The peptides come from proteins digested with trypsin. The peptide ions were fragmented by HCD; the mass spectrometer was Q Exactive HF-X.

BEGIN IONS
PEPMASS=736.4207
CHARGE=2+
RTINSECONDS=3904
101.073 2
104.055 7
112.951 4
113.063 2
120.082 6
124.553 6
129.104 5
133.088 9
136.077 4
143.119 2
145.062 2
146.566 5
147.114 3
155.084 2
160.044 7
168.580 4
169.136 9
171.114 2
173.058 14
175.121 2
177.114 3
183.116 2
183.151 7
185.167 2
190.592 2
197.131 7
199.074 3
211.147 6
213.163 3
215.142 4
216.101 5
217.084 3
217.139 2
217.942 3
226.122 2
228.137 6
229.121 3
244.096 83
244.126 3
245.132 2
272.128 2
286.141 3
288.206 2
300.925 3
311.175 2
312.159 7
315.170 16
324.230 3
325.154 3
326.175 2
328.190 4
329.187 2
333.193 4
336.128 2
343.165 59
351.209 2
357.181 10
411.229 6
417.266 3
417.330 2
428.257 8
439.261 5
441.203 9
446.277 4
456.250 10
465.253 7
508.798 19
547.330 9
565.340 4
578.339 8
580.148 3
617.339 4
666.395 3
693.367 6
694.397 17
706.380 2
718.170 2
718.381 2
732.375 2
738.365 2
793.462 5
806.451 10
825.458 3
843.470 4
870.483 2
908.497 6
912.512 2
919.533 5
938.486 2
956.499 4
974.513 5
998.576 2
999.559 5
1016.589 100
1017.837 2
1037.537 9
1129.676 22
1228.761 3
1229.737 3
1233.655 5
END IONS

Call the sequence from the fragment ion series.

The neutral mass is 1470.827 Da for the 2+ precursor at m/z 736.4207.

The y ladder begins at 19.018 (water plus a proton) and is read from the C-terminus:
y1 147.114: +128.096 = K
y3 351.209: +204.095 = possibly F + G (order not shown)
y4 465.253: +114.044 = N
y5 578.339: +113.086 = L/I
y6 693.367: +115.028 = D
y7 806.451: +113.084 = L/I
y8 919.533: +113.082 = L/I
y9 1016.589: +97.056 = P
y10 1129.676: +113.087 = L/I
From the last y ion up to MH+: 342.16 = residues left unassigned

b series, N-terminal end first, starting from the mass of a proton (1.007):
b2 173.058: +172.051 = possibly D + G (order not shown)
b3 244.096: +71.038 = A
b4 343.165: +99.069 = V
b5 456.250: +113.085 = L/I
b7 666.395: +210.145 = possibly L/I + P (order not shown)

From these steps alone: [172.051 Da]AVLPLLDLN[204.095 Da]K. Each L may be isoleucine.

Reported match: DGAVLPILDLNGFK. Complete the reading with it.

172.051 Da is DG, whose residues add up to 172.048.
204.095 Da is GF, whose residues add up to 204.090.
Its calculated mass is 1470.808 Da, and the precursor gives 1470.827.

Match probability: 0.99
Fragment ions:
ion	m/z
F immonium	120.082
y1-H2O	129.104
AV-CO internal	143.119
a2	145.062
y1	147.114
AV internal	171.114
b2	173.058
LP-CO internal	183.151
VL-CO internal	185.167
LP internal	211.147
VL internal	213.163
a3	216.101
LN internal	228.137
LD internal	229.121
b3	244.096
a4	315.170
LPI internal	324.230
b4-H2O	325.154
b4	343.165
y3	351.209
a5	428.257
PILD internal	439.261
b5	456.250
y4	465.253
y9^2	508.798
y10^2	565.340
y5	578.339
b7	666.395
y6	693.367
y7	806.451
y8	919.533
y9-H2O	998.576
y9-NH3	999.559
y9	1016.589
y10	1129.676